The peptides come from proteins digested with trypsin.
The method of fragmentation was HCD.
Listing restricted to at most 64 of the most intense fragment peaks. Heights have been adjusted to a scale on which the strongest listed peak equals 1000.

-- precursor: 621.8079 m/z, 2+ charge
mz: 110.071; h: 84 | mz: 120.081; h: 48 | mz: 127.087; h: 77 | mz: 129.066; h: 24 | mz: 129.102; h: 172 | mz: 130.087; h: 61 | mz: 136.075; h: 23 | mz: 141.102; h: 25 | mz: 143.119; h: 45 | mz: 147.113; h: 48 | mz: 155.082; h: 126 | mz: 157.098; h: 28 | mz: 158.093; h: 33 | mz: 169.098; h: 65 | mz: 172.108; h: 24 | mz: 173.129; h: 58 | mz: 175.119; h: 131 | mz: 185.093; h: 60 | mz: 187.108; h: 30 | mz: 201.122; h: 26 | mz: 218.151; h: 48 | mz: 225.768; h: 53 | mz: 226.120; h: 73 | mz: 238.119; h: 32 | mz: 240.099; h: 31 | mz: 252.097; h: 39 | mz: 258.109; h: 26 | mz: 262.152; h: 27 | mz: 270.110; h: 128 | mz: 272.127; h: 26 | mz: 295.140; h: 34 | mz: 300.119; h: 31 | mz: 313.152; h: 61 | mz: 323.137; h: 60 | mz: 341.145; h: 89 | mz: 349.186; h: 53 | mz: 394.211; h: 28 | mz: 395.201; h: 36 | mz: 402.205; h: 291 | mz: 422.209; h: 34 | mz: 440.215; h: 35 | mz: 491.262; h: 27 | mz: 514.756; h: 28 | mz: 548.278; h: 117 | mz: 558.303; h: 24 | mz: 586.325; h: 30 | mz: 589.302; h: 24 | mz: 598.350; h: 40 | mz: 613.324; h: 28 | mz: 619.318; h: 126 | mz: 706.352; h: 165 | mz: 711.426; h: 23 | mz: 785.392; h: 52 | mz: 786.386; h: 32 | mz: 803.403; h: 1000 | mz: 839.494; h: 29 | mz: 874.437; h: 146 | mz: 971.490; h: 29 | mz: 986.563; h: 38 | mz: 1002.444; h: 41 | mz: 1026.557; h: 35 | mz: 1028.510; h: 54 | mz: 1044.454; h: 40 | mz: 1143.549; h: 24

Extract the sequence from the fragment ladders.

With m/z 621.8079 and charge 2+, the precursor has a neutral mass of 1241.601 Da.

The y ions, taken from the C-terminus, build up from water plus a proton (19.018):
y1 175.119: +156.101 = R
y2 262.152: +87.033 = S
y? 491.262: +229.110 = maybe Q + T; order not shown
y? 548.278: +57.016 = G
y? 619.318: +71.040 = A
y? 706.352: +87.034 = S
y? 803.403: +97.051 = P
y? 874.437: +71.034 = A
y? 971.490: +97.053 = P
y? 1028.510: +57.020 = G
y? 1143.549: +115.039 = D
Delta (MH+ - last y): 99.06 = V

For the b series, read from the N-terminus and start from a proton (1.007):
b? 272.127: +271.120 = maybe D + R; order not shown
b? 440.215: +168.088 = maybe A + P; order not shown

Reading, N- to C-terminus: VDGPAPSAG[gap 229.110]SR (unresolved stretches are given as masses).

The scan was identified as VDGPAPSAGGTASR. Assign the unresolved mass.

Gap 229.110 -> GTA (229.106)
Total: 1241.600 Da calculated, 1241.601 Da from the precursor.

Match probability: 0.99
Fragment annotation:
175.119  y1
262.152  y2
491.262  y5
548.278  y6
619.318  y7
706.352  y8
803.403  y9
402.205  y9^2
874.437  y10
971.490  y11
1028.510  y12
514.756  y12^2
1143.549  y13
272.127  b3
440.215  b5
158.093  y1-17
785.392  y9-18
786.386  y9-17
422.209  b5-18
187.108  a2
127.087  GP-28 internal
129.066  AG internal
141.102  PA-28 internal
155.082  GP internal
157.098  PS-28 internal
169.098  PA internal
185.093  PS internal
226.120  GPA internal
270.110  DGP internal
313.152  PSAG internal
341.145  DGPA internal